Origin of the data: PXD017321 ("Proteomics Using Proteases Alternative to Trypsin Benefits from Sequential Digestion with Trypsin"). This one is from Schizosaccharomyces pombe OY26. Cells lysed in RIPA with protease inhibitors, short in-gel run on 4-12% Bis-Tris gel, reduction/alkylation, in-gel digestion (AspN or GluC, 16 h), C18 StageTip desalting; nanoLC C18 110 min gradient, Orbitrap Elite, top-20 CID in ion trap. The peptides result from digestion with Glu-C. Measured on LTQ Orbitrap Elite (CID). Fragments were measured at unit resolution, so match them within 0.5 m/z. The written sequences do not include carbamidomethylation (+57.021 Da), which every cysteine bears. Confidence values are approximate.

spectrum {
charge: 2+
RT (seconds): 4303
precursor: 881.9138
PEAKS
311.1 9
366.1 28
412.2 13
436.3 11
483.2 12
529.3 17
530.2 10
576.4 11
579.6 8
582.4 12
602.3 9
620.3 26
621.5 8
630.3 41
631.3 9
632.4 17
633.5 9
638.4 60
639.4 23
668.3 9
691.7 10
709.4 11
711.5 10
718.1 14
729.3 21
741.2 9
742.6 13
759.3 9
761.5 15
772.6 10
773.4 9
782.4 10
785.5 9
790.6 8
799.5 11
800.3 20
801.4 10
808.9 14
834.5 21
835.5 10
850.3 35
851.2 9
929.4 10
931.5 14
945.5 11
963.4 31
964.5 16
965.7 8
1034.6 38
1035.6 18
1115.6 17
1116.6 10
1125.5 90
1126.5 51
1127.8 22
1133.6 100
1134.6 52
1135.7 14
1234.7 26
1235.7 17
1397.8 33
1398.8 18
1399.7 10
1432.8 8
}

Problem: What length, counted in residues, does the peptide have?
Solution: Peptide length = 16 residues.

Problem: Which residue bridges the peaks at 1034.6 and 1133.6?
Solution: A gap of 99.0 fits valine (V), residue mass 99.1.

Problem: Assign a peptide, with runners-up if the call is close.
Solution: TTKGSYPVEAVTYM(+15.99)AE
Estimated probability: 0.99

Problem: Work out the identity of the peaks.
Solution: b11+ (1133.6) | y10+ (1125.5) | b6+ (638.4) | b11+ 13C (1134.6) | y10+ 13C (1126.5) | y5+ (630.3) | b10+ (1034.6) | b13+ (1397.8) | b9+ (963.4) | y3+ (366.1) | b12+ (1234.7) | b6-H2O+ (620.3) | b6+ 13C (639.4) | b8+ (834.5) | y6+ (729.3) | y7+ (800.3) | b13+ 13C (1398.8) | b10+ 13C (1035.6) | y4+ (529.3) | b12+ 13C (1235.7) | b11-H2O+ (1115.6) | b9+ 13C (964.5) | b9-H2O+ (945.5) | b8+ 13C (835.5) | y8+ (929.4) | y7-H2O+ (782.4) | y7+ 13C (801.4) | y5+ 13C (631.3)